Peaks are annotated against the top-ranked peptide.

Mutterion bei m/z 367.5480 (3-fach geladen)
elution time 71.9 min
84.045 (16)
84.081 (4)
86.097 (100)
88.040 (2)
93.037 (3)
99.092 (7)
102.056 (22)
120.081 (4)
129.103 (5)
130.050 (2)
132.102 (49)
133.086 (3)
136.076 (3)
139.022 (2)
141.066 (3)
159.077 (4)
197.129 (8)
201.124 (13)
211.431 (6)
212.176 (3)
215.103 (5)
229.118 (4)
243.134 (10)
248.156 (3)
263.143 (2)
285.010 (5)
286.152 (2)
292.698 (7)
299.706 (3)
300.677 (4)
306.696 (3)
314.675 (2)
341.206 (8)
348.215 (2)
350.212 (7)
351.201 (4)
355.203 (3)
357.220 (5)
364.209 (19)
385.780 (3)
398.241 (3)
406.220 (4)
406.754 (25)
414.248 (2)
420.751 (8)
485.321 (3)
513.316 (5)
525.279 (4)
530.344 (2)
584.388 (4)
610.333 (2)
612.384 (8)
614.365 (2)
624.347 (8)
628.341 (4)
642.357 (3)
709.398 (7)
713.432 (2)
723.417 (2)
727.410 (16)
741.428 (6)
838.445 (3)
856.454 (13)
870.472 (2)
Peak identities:
- E-H2O immonium, 84.045
- K-NH3 immonium, 84.081
- L/I immonium, 86.097
- D immonium, 88.040
- E immonium, 102.056
- y1, 132.102
- internal-DI-CO, 201.124
- internal-VD, 215.103
- internal-DI, 229.118
- y2-H2O, 243.134
- b4-H2O^2, 248.156
- b2, 286.152
- b5^2, 306.696
- b6-H2O^2, 355.203
- b6^2, 364.209
- b3, 414.248
- b7^2, 420.751
- a4, 485.321
- b4, 513.316
- a5, 584.388
- b5, 612.384
- b6-H2O, 709.398
- b6, 727.410
Proposed peptide: REKVVDIEI
Probability correct: 0.50
Other contenders: REKVVDIEL (0.50)
Precursor neutral mass: 1099.622 Da

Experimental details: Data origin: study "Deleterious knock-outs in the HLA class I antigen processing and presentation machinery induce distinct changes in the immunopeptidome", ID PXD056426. The sample was taken from Homo sapiens. No protease was used to prepare these peptides. Peptides were fragmented with HCD and the spectra were recorded on Q Exactive HF.